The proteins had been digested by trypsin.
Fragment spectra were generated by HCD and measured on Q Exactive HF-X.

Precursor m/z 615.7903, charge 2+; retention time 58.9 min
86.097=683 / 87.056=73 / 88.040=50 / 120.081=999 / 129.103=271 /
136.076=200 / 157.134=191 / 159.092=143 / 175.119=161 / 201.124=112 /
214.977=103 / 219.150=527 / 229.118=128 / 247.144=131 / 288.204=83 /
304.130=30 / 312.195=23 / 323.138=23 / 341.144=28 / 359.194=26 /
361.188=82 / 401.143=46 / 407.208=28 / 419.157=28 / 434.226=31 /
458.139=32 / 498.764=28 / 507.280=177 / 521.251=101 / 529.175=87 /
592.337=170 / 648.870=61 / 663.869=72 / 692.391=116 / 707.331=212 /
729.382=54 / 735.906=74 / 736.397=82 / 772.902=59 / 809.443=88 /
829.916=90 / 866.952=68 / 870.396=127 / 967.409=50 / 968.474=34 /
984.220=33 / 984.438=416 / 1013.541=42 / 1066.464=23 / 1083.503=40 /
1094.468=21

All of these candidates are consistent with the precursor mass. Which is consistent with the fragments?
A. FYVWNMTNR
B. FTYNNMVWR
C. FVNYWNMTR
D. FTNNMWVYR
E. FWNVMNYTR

Candidate C.

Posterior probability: 99%
Matched peaks:
- 120.081: imm. F
- 219.150: a2
- 984.438: y7
- 707.331: y5
- 136.076: imm. Y
- 175.119: y1
- 159.092: imm. W
- 247.144: b2
- 870.396: y6
- 521.251: y4
- 361.188: b3
- 87.056: imm. N
- 967.409: y7-NH3
- 1083.503: y8
- 407.208: y3